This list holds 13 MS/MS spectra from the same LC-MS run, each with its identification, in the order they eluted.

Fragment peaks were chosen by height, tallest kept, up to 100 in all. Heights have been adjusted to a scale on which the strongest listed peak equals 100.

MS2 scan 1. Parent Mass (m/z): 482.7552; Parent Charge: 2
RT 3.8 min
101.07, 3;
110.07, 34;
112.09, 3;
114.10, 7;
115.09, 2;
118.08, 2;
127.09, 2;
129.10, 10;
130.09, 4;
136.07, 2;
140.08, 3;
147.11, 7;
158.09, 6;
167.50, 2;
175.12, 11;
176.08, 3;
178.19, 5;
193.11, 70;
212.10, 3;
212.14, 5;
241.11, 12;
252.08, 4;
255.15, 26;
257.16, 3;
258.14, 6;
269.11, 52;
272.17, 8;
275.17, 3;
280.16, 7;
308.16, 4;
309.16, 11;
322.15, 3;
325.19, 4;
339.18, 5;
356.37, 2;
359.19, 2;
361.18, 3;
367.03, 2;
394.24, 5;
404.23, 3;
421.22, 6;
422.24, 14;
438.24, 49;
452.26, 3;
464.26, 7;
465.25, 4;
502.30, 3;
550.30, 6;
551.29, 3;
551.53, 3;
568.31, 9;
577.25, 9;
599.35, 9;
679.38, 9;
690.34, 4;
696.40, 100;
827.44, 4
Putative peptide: HMPPNLQK [almost certain]
Elemental formula: C42H69N13O11S | Share of listed intensity explained: 52% | Residues whose order the peaks leave open: none
Ions assigned:
y6 696.40
b2 269.11
H immonium 110.07
internal PPNL 422.24
a2 241.11
internal PPN 309.16
y1-H2O 129.10
b5 577.25
y5 599.35
y6-NH3 679.38
y1 147.11
internal PPNLQ 550.30
y2-NH3 258.14
y7 827.44
internal PNL 325.19
y1-NH3 130.09
b6 690.34
y2 275.17
y4 502.30
y2-H2O 257.16
internal PN 212.10
Q immonium 101.07

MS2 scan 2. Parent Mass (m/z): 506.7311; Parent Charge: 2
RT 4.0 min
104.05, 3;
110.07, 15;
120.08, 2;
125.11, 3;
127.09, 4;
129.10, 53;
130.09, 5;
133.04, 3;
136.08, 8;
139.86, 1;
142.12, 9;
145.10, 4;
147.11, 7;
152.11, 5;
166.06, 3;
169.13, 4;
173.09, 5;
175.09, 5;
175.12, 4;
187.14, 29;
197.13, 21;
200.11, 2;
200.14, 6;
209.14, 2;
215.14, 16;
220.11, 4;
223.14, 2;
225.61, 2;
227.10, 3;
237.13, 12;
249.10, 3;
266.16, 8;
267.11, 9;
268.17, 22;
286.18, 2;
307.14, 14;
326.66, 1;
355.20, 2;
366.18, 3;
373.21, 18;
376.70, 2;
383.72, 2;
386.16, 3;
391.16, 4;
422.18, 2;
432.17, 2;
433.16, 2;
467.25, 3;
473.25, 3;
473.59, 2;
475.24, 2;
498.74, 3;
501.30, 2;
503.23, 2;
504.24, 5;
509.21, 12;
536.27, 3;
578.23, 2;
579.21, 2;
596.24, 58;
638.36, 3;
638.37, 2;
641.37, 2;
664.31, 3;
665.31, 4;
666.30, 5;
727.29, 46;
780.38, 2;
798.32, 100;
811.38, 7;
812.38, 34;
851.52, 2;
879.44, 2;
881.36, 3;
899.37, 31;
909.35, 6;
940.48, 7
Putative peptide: LTAMSSC[Carbamidomethyl]SR [almost certain]
Elemental formula: C38H69N13O15S2 | Share of listed intensity explained: 53% | Residues whose order the peaks leave open: C7-S8
Ions assigned:
y7 798.32
y5 596.24
y6 727.29
y8 899.37
a2 187.14
b3-H2O 268.17
b2-H2O 197.13
b2 215.14
y4 509.21
b5 504.24
internal TA 173.09
y1 175.12
internal TA-CO 145.10
M immonium 104.05
y8-H2O 881.36
C(cam) immonium 133.04
y3 422.18
b3 286.18
y5-NH3 579.21
y5-H2O 578.23

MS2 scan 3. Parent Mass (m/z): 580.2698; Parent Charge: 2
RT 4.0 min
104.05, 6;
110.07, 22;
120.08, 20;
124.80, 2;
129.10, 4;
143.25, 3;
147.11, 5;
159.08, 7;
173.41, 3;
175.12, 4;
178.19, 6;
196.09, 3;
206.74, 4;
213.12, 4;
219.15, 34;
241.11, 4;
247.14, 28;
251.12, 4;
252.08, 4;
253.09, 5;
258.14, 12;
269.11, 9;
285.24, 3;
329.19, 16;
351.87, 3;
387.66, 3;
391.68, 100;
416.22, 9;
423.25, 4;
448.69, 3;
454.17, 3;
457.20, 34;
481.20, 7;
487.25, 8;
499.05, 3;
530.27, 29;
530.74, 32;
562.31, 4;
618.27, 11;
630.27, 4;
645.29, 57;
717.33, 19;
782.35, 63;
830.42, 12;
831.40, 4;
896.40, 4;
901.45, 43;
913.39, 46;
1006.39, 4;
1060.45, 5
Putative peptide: VFMHDNSPGR [almost certain]
Elemental formula: C49H74N16O15S | Share of listed intensity explained: 74% | Residues whose order the peaks leave open: P8-G9
Ions assigned:
y7²⁺ 391.68
y7 782.35
y6 645.29
y8 913.39
y8²⁺ 457.20
a2 219.15
y9²⁺ 530.74
y5 530.27
b2 247.14
H immonium 110.07
F immonium 120.08
y3 329.19
internal MH 269.11
y4 416.22
M immonium 104.05
internal HD 253.09
y9 1060.45
b5 630.27
internal MH-CO 241.11
y1 175.12
internal HDNS 454.17
y8-NH3²⁺ 448.69

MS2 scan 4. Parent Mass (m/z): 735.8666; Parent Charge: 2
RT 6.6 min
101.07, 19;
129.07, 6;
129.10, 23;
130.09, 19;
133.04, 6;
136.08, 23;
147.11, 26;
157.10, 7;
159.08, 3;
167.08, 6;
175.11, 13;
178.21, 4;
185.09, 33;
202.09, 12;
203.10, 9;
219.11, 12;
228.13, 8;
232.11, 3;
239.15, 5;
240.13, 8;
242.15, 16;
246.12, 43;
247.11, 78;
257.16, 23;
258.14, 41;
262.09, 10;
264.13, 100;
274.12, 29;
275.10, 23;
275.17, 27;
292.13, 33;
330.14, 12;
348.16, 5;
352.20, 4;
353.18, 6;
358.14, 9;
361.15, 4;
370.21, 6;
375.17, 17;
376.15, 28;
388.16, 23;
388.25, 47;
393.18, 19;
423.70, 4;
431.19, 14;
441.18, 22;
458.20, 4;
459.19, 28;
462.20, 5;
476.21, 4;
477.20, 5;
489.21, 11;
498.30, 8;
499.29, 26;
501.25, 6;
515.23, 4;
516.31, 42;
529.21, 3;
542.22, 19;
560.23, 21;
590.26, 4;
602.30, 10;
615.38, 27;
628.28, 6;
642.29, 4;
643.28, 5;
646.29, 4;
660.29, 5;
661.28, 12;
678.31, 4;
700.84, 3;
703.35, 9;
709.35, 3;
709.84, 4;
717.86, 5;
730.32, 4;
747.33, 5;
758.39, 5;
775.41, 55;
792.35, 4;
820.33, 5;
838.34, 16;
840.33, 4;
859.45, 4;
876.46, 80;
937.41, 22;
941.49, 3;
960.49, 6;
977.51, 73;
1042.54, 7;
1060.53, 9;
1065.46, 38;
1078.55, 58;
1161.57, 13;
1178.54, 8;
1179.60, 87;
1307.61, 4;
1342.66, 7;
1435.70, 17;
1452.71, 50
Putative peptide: QYTTTTC[Carbamidomethyl]VQLQK [almost certain]
Elemental formula: C62H103N17O22S | Share of listed intensity explained: 69% | Residues whose order the peaks leave open: none
Ions assigned:
a2 264.13
y10 1179.60
y7 876.46
y8 977.51
y9 1078.55
y6 775.41
y3 388.25
y4 516.31
y2-NH3 258.14
b9-H2O 1065.46
b2 292.13
internal TT-H2O 185.09
b2-H2O 274.12
b3-NH3 376.15
y2 275.17
y5 615.38
y4-NH3 499.29
y1 147.11
Y immonium 136.08
internal C[Carbamidomethyl]VQ 388.16
y1-H2O 129.10
y2-H2O 257.16
b2-NH3 275.10
b8-H2O 937.41
a1 101.07
b3 393.18
y1-NH3 130.09
b3-H2O 375.17
b7-H2O 838.34
internal QL 242.15
internal TT-CO 175.11
internal TC[Carbamidomethyl]VQ 489.21
internal TC[Carbamidomethyl] 262.09
internal TT 203.10
y9-H2O 1060.53
y4-H2O 498.30
b10-H2O 1178.54
internal VQ 228.13
y11 1342.66
C(cam) immonium 133.04
internal QLQ 370.21
internal C[Carbamidomethyl]VQL 501.25
y8-NH3 960.49
internal TTC[Carbamidomethyl]V 462.20
b4-NH3 477.20
internal TC[Carbamidomethyl]V 361.15
b4-H2O 476.21
b6-H2O 678.31

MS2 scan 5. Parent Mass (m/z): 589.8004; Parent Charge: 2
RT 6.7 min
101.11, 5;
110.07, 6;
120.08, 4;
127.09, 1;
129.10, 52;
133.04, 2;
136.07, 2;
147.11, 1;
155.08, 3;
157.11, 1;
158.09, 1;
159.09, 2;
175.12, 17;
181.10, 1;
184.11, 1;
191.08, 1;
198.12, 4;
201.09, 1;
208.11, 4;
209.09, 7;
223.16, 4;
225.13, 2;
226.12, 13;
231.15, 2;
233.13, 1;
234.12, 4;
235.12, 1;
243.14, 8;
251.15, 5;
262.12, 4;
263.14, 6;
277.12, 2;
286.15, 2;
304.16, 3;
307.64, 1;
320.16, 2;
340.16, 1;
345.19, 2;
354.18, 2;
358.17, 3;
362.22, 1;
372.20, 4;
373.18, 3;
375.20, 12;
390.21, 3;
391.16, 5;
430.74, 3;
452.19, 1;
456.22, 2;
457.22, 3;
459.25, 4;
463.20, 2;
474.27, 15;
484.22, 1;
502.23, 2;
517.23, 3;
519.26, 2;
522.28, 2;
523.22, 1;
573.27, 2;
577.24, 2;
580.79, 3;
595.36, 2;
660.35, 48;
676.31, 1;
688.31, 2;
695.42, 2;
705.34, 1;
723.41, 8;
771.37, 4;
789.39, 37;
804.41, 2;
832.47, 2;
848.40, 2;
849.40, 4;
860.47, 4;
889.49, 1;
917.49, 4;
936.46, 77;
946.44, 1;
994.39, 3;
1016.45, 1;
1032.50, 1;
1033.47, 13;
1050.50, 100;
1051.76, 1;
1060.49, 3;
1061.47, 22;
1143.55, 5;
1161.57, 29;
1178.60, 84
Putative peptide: KNFEWVAER [almost certain]
Elemental formula: C54H79N15O15 | Share of listed intensity explained: 67% | Residues whose order the peaks leave open: none
Ions assigned:
y8 1050.50
precursor 1178.60
y7 936.46
y5 660.35
y6 789.39
y1 175.12
y4 474.27
b2-NH3 226.12
y8-NH3 1033.47
y3 375.20
b2 243.14
a1 101.11
internal NFE 391.16
internal NF 262.12
b3-H2O 372.20
F immonium 120.08
internal NF-CO 234.12
y2 304.16
b3-NH3 373.18
y3-NH3 358.17
b3 390.21
precursor-H2O²⁺ 580.79
internal FEW 463.20
b4 519.26
b4-NH3 502.23
b2-H2O 225.13
W immonium 159.09
internal FE 277.12
internal NFEW 577.24
b6 804.41
y2-H2O 286.15
b5-NH3 688.31
y1-NH3 158.09
y1-H2O 157.11
a3 362.22
internal AE 201.09

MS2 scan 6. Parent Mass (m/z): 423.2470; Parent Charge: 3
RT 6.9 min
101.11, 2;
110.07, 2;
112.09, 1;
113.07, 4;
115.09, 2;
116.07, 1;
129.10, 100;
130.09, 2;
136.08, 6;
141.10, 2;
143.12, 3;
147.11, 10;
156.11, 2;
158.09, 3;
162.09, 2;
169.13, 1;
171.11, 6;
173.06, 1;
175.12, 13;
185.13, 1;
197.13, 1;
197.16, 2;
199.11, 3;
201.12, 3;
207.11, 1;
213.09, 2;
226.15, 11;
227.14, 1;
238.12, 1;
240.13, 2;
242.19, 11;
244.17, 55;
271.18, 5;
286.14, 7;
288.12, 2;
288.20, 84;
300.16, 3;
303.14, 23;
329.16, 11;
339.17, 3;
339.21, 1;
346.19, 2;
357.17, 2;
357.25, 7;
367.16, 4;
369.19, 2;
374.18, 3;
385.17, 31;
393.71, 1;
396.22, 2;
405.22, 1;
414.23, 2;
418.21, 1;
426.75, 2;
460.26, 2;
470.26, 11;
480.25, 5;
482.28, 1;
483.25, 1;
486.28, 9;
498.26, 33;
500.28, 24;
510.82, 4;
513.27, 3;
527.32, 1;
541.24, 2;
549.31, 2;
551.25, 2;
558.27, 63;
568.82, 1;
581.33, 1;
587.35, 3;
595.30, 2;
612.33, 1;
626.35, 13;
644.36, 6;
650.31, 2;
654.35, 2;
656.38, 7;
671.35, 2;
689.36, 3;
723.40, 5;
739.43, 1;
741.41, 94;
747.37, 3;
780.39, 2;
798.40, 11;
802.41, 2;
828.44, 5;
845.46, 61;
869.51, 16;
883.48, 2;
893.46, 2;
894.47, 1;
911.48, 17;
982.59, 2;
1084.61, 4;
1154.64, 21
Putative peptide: IGDLKPTGEIPK [almost certain]
Elemental formula: C57H98N14O18 | Share of listed intensity explained: 50% | Residues whose order the peaks leave open: T7-E9
Ions assigned:
y1-H2O 129.10
y7 741.41
y2 244.17
internal PTGEI 498.26
internal PTGE 385.17
y11 1154.64
b9 911.48
y8 869.51
y6-H2O 626.35
y2-H2O 226.15
y1 147.11
b3 286.14
y3 357.25
y6 644.36
b2 171.11
y7-H2O 723.40
a2 143.12
internal GEI 300.16
y9 982.59
y1-NH3 130.09
a9 883.48
y10²⁺ 549.31
K immonium 101.11
y8-NH3²⁺ 426.75
internal GDLK 414.23
internal PTGEIP 595.30
b5 527.32
y11-H2O²⁺ 568.82
y2-NH3 227.14

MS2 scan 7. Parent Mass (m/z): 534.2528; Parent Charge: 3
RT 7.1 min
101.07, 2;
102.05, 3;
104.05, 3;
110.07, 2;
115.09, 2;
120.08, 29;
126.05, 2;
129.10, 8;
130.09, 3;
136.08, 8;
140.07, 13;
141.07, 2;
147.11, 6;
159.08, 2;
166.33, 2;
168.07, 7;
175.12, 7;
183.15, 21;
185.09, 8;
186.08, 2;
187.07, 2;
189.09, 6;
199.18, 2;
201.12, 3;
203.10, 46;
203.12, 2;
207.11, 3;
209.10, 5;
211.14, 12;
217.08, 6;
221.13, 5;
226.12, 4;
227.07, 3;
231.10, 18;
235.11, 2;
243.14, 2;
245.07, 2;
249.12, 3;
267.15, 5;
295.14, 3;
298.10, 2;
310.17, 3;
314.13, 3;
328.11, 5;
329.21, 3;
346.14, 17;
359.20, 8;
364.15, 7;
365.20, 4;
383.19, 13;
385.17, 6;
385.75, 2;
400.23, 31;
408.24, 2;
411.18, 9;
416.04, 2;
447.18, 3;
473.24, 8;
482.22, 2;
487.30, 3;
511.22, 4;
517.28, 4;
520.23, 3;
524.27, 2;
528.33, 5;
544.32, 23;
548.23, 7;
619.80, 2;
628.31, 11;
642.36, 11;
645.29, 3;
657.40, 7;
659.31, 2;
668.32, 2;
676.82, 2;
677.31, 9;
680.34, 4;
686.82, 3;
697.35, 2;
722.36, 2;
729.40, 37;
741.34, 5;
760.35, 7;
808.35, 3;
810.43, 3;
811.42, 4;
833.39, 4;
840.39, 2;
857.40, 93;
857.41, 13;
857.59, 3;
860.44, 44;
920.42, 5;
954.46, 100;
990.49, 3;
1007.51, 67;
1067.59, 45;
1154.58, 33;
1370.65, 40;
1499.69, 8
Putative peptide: TEDTFFMSNKPQR [almost certain]
Elemental formula: C69H105N19O23S | Share of listed intensity explained: 48% | Residues whose order the peaks leave open: P11-Q12
Ions assigned:
y8 1007.51
a2 203.10
y7 860.44
y11 1370.65
y6 729.40
y9 1154.58
y3 400.23
F immonium 120.08
b2 231.10
internal DTF-H2O 346.14
y5 642.36
y10²⁺ 628.31
y11-NH3²⁺ 677.31
y12 1499.69
y1 175.12
internal DTF 364.15
internal DT 217.08
internal DT-CO 189.09
y4 528.33
internal TF-CO 221.13
y12-H2O²⁺ 741.34
b3-H2O 328.11
internal FF-CO 267.15
y6²⁺ 365.20
internal PQ 226.12
internal DTFF 511.22
y8-NH3 990.49
internal TF 249.12
internal FF 295.14
M immonium 104.05
internal ED-H2O 227.07
E immonium 102.05
internal NK 243.14
y11-H2O²⁺ 676.82
Q immonium 101.07
y10-NH3²⁺ 619.80
internal ED 245.07

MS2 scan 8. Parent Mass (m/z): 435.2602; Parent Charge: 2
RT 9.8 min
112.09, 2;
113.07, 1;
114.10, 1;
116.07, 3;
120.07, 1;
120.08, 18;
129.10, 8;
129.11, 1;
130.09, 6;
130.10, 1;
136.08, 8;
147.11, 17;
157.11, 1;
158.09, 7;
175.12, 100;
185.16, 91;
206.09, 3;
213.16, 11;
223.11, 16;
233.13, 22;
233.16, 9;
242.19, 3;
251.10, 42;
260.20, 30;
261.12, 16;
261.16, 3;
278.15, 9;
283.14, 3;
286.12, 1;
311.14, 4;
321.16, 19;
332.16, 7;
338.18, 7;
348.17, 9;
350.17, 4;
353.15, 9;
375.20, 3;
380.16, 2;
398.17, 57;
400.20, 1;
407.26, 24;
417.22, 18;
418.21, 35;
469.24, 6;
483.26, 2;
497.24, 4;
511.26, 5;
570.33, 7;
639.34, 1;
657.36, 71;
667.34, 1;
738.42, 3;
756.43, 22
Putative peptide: LVSYFIK [almost certain]
Elemental formula: C44H68N8O10 | Share of listed intensity explained: 63% | Residues whose order the peaks leave open: none
Ions assigned:
a2 185.16
y5 657.36
internal SYF 398.17
internal SY 251.10
y2 260.20
y3 407.26
y6 756.43
F immonium 120.08
y1 147.11
internal SY-CO 223.11
b2 213.16
internal FI-CO 233.16
y1-H2O 129.10
Y immonium 136.08
internal VSY-H2O 332.16
y4 570.33
y1-NH3 130.09
internal SYFI 511.26
internal VSY 350.17
internal YF 311.14
internal VSYF 497.24
y2-H2O 242.19
internal FI 261.16
y6-H2O 738.42
internal YF-CO 283.14
internal SYF-H2O 380.16
y5-H2O 639.34

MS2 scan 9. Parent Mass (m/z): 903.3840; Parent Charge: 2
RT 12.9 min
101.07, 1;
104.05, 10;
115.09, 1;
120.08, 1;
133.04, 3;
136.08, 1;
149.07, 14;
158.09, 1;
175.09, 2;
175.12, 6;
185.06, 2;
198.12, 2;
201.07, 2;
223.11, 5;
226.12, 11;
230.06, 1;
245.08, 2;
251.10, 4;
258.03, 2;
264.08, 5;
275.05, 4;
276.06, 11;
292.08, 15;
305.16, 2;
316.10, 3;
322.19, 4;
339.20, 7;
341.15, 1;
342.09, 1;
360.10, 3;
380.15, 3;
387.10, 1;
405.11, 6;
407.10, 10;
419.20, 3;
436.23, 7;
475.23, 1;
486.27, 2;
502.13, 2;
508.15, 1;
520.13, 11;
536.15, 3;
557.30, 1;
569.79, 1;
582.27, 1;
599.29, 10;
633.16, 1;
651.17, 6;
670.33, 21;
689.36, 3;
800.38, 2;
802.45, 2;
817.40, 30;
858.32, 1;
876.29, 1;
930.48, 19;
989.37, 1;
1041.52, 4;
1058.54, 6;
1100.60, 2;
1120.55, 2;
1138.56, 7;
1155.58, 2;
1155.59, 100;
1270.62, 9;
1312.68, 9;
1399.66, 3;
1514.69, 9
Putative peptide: MC[Carbamidomethyl]DEDPQLFAYNFR [almost certain]
Elemental formula: C79H112N20O25S2 | Share of listed intensity explained: 84% | Residues whose order the peaks leave open: M1-C2
Ions assigned:
y9 1155.59
y6 817.40
y5 670.33
y7 930.48
b2 292.08
internal C[Carbamidomethyl]D 276.06
internal PQ 226.12
internal C[Carbamidomethyl]DED 520.13
y4 599.29
b3 407.10
M immonium 104.05
y10 1270.62
y12 1514.69
y3 436.23
internal PQL 339.20
y9-NH3 1138.56
y8 1058.54
internal C[Carbamidomethyl]DE 405.11
b5 651.17
y1 175.12
a2 264.08
y8-NH3 1041.52
y2 322.19
C(cam) immonium 133.04
y3-NH3 419.20
b4 536.15
internal DED 360.10
y11 1399.66
internal DE 245.08
y6-NH3 800.38
internal PQLF 486.27
y2-NH3 305.16
internal PQ-CO 198.12
a4 508.15
internal PQLFA 557.30
b8 989.37
internal DPQ 341.15
b5-H2O 633.16
Q immonium 101.07
internal DED-H2O 342.09
internal C[Carbamidomethyl]DE-H2O 387.10
y4-NH3 582.27
F immonium 120.08
b7 876.29
y1-NH3 158.09
y9-NH3²⁺ 569.79
Y immonium 136.08

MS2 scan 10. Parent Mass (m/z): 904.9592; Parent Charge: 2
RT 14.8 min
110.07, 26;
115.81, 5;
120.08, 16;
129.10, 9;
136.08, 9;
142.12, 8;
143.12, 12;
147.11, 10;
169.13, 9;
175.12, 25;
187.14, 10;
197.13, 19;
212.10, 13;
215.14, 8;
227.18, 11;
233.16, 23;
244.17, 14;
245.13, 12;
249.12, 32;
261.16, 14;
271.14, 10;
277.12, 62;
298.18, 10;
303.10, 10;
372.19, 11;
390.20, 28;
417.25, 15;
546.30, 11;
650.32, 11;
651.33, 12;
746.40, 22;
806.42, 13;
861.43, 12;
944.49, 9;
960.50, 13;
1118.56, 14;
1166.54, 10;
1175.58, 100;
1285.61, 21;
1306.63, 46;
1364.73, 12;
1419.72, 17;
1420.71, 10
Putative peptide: EFILMGGTVDTVELER [almost certain]
Elemental formula: C79H129N19O27S | Share of listed intensity explained: 63% | Residues whose order the peaks leave open: E1-F2, G7-T8, T11-V12, L14-E15
Ions assigned:
y11 1175.58
b2 277.12
y12 1306.63
a2 249.12
b3 390.20
y1 175.12
internal FI-CO 233.16
y6 746.40
y13 1419.72
F immonium 120.08
y3 417.25
internal FI 261.16
y10 1118.56
y8 960.50
y7 861.43
internal LM 245.13
b3-H2O 372.19
y4 546.30
internal IL 227.18

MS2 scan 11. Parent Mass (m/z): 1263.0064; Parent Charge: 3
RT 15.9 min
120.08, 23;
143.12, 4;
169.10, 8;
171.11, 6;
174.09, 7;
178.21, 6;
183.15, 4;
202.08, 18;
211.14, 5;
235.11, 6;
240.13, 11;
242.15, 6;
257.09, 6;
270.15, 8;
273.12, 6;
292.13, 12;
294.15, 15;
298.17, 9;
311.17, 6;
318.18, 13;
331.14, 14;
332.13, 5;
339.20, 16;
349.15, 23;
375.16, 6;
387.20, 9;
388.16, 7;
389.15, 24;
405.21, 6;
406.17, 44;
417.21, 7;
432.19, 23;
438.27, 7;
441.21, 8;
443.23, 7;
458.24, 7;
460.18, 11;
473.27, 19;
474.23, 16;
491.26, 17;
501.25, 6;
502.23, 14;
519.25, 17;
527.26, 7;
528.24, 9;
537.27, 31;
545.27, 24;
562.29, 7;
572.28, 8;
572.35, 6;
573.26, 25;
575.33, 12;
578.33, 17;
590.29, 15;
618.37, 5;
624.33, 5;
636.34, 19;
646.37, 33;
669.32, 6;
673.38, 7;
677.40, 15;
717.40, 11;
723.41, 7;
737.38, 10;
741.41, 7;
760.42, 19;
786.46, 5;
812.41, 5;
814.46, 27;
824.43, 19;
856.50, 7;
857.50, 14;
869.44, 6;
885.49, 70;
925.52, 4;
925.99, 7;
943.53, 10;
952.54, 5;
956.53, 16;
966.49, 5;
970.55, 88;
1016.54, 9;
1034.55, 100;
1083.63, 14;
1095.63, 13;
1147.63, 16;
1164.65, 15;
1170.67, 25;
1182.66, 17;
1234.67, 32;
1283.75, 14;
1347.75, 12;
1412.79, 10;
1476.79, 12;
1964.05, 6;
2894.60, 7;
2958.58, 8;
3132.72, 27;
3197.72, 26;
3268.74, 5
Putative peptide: NSFGLAPAAPLQVHAPLSPNQTVEISLPLSTVGSVM[Oxidation]K [highly likely]
Elemental formula: C169H276N44O52S | Share of listed intensity explained: 67% | Residues whose order the peaks leave open: N1-S2, P7-A9, P10-V23, P28-L29, G33-V35, M36-K37
Ions assigned:
y10 1034.55
y10-CH4SO 970.55
b4 406.17
internal PLQVHA 646.37
y12 1234.67
y5 537.27
y31 3197.72
b6-NH3 573.26
y12-CH4SO 1170.67
b4-NH3 389.15
b3 349.15
F immonium 120.08
y6 636.34
y5-CH4SO 473.27
y8-CH4SO 760.42
y8 824.43
b2 202.08
a5 491.26
b5 519.25
internal PAAPLQ 578.33
y11 1147.63
internal PLQ 339.20
b6 590.29
y2 294.15
b3-H2O 331.14
b5-NH3 502.23
y13-CH4SO 1283.75
internal FGL 318.18
y14 1476.79
y13 1347.75
internal SFG 292.13
internal PLQVH 575.33
internal APA 240.13
y7 737.38
y14-CH4SO 1412.79
internal PLS 298.17
y10-H2O 1016.54
b6-H2O 572.28
internal AP 169.10
internal PNQT 441.21
y28 2958.58
b4-H2O 388.16
a2 174.09
internal PLQV 438.27
y28-CH4SO 2894.60
y7-CH4SO 673.38
a6 562.29
b19-H2O²⁺ 925.99
internal APAA 311.17
b5-H2O 501.25
internal SFGL 405.21
internal GL 171.11
internal LQ 242.15
internal SF 235.11
internal PNQTVE 669.32
internal PL 211.14
y32 3268.74
b3-NH3 332.13
internal PL-CO 183.15
internal GL-CO 143.12

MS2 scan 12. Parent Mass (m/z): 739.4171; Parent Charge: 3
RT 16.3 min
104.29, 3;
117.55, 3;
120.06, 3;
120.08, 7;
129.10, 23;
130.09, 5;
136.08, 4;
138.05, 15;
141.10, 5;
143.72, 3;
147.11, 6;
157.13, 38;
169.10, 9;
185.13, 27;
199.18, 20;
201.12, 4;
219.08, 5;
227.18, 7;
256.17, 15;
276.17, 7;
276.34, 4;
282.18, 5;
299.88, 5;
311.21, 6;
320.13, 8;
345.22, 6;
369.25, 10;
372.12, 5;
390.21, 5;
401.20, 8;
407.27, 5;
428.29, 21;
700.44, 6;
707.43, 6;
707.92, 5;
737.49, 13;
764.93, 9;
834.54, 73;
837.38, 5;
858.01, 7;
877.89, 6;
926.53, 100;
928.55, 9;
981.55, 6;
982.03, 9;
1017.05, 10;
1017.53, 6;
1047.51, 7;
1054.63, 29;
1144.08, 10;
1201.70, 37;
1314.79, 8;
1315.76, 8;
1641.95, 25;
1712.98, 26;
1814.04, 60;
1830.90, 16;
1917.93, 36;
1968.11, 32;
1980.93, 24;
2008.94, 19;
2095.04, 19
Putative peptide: ALAM[Oxidation]TALDVIFKPELLEGIR [almost certain]
Elemental formula: C101H170N24O29S | Share of listed intensity explained: 53% | Residues whose order the peaks leave open: A1-L2, P13-E14, L15-E17, G18-R20
Ions assigned:
y8 926.53
y16 1814.04
a2 157.13
y10 1201.70
y18-CH4SO 1968.11
y9 1054.63
b2 185.13
y15 1712.98
y14 1641.95
internal LL-CO 199.18
b3 256.17
y13²⁺ 764.93
internal AM[Oxidation]T 320.13
internal TALD 401.20
y11 1314.79
F immonium 120.08
internal FK 276.17
internal LL 227.18
y6 700.44
y3 345.22
y12²⁺ 707.43
internal AM[Oxidation] 219.08

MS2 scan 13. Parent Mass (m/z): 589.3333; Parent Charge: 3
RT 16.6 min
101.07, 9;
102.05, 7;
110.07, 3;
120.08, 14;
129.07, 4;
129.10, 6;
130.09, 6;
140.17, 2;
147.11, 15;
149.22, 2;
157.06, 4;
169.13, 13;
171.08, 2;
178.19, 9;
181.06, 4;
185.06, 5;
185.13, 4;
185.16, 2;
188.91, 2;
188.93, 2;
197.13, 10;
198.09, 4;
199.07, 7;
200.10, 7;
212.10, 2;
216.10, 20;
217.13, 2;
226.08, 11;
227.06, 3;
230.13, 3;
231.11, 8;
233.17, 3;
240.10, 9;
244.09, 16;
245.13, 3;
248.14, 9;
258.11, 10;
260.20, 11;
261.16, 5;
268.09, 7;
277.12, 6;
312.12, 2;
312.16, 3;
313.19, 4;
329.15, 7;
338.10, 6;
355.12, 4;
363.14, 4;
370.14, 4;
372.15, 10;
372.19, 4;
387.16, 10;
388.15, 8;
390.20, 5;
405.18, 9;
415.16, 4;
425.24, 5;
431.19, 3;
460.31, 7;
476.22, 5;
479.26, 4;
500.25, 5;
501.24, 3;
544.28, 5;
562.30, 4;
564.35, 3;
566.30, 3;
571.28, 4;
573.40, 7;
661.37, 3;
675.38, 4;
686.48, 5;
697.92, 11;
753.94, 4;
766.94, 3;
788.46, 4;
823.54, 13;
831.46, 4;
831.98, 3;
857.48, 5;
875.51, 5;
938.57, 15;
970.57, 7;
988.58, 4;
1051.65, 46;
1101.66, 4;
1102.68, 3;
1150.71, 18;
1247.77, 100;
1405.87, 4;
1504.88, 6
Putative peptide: NEQFPVLDHLLSIIK [almost certain]
Elemental formula: C82H132N20O23 | Share of listed intensity explained: 65% | Residues whose order the peaks leave open: N1-E2, S12-I13
Ions assigned:
y11 1247.77
y9 1051.65
a2 216.10
y10 1150.71
b2 244.09
y1 147.11
y8 938.57
F immonium 120.08
internal PV-CO 169.13
y7 823.54
y12²⁺ 697.92
y2 260.20
b2-H2O 226.08
internal PV 197.13
internal EQ 258.11
b3 372.15
internal EQF-H2O 387.16
internal EQF 405.18
internal EQ-H2O 240.10
Q immonium 101.07
E immonium 102.05
y4 460.31
y5 573.40
y13-H2O 1504.88
y1-NH3 130.09
y1-H2O 129.10
y6 686.48
internal PVLD 425.24
internal PVLDHL 675.38
b3-NH3 355.12
internal LDHL 479.26
b2-NH3 227.06
H immonium 110.07
internal FP 245.13
internal FP-CO 217.13

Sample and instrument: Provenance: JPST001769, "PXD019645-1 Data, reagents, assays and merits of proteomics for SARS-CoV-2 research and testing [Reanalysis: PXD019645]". Cell line proteomes, likely fractionated for deep coverage and in part stable isotope labelled; LC-MS/MS on Orbitrap Fusion Lumos; reprocessed with MaxQuant. enzyme=trypsin. Data were collected on Orbitrap Fusion Lumos.